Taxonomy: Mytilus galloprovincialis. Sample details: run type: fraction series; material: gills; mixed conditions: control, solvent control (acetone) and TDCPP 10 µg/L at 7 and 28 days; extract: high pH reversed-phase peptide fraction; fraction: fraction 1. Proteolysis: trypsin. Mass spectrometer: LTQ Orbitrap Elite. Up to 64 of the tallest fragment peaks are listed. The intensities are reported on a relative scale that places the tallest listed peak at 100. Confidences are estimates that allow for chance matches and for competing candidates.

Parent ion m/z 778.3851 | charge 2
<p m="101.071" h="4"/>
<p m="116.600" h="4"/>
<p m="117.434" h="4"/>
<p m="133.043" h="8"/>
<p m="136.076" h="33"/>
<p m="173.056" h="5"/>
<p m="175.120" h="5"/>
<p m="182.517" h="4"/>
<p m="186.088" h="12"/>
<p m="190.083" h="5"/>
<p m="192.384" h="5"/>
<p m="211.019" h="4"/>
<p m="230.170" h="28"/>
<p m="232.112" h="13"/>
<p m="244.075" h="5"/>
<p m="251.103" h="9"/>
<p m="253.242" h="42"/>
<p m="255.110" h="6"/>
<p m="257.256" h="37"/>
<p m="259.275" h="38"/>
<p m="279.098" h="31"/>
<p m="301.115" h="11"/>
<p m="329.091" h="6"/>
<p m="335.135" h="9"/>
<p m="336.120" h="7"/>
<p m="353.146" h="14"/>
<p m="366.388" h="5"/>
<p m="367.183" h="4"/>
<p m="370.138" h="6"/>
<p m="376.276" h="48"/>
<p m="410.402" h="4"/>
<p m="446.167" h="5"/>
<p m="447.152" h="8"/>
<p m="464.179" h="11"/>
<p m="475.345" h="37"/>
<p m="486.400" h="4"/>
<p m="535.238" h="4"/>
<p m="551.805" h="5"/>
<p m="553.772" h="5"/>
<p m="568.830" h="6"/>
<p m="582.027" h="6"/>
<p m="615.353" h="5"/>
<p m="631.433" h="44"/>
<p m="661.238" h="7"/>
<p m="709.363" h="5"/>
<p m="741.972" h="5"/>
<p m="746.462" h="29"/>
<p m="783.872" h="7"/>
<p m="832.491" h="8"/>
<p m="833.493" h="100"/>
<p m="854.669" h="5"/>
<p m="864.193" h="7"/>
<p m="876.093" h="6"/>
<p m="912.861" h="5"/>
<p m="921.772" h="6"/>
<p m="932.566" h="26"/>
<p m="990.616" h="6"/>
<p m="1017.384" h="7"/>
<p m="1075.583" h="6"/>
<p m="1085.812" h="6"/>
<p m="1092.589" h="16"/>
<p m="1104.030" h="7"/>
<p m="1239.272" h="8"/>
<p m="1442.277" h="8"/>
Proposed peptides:
- YDGQC(cam)VSDGVVK(tmt) [very strong]
Molecular formula: C63[13C]4H107N16[15N]O23S
Share of listed intensity explained: 56%
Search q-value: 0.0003
Source protein: Uncharacterized protein (MGAL_10B061575, A0A8B6EA84)
Protein positions: 71-82
Taxon: Mytilus galloprovincialis
Observed mass: 1554.756 Da
Order not fixed by the main ion series: Y1-D2, G9-V10
Fragment annotation: [(101.071, "imm. Q"), (133.043, "imm. C(cam)"), (136.076, "imm. Y"), (173.056, "int. DG"), (186.088, "int. GQ"), (230.170, "intact tag"), (251.103, "a2"), (279.098, "b2"), (301.115, "int. DGQ"), (336.120, "b3"), (376.276, "y1"), (446.167, "b4-H2O"), (447.152, "b4-NH3"), (464.179, "b4"), (475.345, "y2"), (631.433, "y4"), (746.462, "y5"), (833.493, "y6"), (932.566, "y7"), (1092.589, "y8")]